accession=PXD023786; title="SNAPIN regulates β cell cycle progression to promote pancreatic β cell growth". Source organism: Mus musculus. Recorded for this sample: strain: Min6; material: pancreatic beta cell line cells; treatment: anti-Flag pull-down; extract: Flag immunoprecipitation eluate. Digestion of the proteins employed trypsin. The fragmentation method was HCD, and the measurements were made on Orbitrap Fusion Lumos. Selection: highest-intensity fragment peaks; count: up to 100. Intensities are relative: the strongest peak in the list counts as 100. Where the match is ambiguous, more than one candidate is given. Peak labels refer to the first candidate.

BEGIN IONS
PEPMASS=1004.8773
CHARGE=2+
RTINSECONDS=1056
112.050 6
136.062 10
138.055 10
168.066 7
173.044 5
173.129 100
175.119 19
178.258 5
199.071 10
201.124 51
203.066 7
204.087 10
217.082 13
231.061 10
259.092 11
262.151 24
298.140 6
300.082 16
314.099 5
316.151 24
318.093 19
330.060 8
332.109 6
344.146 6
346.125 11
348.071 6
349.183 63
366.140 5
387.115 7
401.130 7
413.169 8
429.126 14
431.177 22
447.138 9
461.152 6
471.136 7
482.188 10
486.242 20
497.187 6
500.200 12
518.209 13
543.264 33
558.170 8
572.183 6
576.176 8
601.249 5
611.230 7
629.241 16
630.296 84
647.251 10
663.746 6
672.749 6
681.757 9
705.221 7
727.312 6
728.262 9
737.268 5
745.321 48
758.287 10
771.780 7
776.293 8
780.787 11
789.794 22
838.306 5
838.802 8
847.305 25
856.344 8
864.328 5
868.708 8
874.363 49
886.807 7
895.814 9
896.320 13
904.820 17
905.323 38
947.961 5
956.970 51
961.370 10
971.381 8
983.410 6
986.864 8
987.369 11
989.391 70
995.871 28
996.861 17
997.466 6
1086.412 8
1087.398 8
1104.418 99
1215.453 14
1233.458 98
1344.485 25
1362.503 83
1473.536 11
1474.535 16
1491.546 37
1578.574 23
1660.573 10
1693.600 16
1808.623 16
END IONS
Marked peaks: 173.129 is a2, 175.119 is y1, 199.071 is int(SE-H2O), 201.124 is b2, 203.066 is int(DS), 217.082 is int(SE), 231.061 is int(DD), 259.092 is int(EE), 262.151 is y2, 298.140 is b3-H2O, 300.082 is int(DDS-H2O), 314.099 is int(DSE-H2O), 316.151 is b3, 318.093 is int(DDS), 332.109 is int(DSE), 344.146 is int(LDD), 346.125 is int(SEE), 349.183 is y3, 413.169 is b4-H2O, 431.177 is b4, 447.138 is int(DDSE), 461.152 is int(DSEE), 486.242 is y4, 500.200 is b5-H2O, 518.209 is b5, 543.264 is y5, 629.241 is b6-H2O, 630.296 is y6, 647.251 is b6, 672.749 is y12-H2O++, 681.757 is y12++, 727.312 is y7-H2O, 737.268 is y13-H2O++, 745.321 is y7, 758.287 is b7-H2O, 776.293 is b7, 780.787 is y14-H2O++, 789.794 is y14++, 838.306 is y15-H2O++, 838.802 is y15-H2O++ M+1, 847.305 is y15++, 874.363 is y8, 895.814 is y16-H2O++, 896.320 is y16-H2O++ M+1, 904.820 is y16++, 961.370 is y17++, 971.381 is y9-H2O, 989.391 is y9, 995.871 is parent-H2O++, 1086.412 is y10-H2O, 1087.398 is y10-NH3, 1104.418 is y10, 1215.453 is y11-H2O, 1233.458 is y11, 1344.485 is y12-H2O, 1362.503 is y12, 1473.536 is y13-H2O, 1474.535 is y13-H2O M+1, 1491.546 is y13, 1578.574 is y14, 1660.573 is b15, 1693.600 is y15, 1808.623 is y16
Top hit: SLDDSEEEDDEDSGHSSR
ID confidence: near certain
Other candidates: none
PTMs: none
Theoretical neutral mass: 2007.7413 Da
Error: -0.6 ppm
Matched intensity: 80%
Cleavages seen: 17 of 17
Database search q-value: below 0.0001
Source protein: Polycystin-2 (Pkd2, O35245)
Location: 806-823
Species: Mus musculus
Measured neutral mass: 2007.740 Da